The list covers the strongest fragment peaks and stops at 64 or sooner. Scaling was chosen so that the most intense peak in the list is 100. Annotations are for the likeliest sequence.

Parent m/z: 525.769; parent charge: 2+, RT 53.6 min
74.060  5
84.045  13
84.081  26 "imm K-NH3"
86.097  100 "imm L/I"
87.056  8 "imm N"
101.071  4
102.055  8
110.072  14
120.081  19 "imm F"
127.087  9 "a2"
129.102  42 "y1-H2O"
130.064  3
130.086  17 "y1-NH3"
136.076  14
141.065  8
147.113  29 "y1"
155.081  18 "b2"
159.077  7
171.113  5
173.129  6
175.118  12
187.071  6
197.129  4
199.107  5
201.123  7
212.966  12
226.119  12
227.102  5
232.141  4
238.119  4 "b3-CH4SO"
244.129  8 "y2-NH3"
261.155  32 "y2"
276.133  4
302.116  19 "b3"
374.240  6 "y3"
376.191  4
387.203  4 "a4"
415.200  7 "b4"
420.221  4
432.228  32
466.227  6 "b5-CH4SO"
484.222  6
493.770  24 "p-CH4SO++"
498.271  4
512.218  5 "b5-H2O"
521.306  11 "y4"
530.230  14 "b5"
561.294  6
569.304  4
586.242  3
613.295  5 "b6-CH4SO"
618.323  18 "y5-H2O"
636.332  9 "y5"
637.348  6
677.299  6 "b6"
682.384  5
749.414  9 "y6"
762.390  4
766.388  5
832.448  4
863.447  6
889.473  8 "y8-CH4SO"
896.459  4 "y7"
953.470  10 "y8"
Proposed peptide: PGM[Oxidation]LDFINK (almost certain, 99%)
Mods: oxidation on M3; Matched intensity: 65%; Bond coverage: 8 of 8; Protein match: Enoyl-CoA delta isomerase 2 (ECI2, A0AAA9TZC7); Protein's organism: Bos taurus; Residues whose order the peaks leave open: none

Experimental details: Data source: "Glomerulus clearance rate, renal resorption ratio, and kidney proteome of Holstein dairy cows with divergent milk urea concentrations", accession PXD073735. organism=Bos taurus. Proteins were digested with trypsin. The spectra were recorded on Q Exactive HF.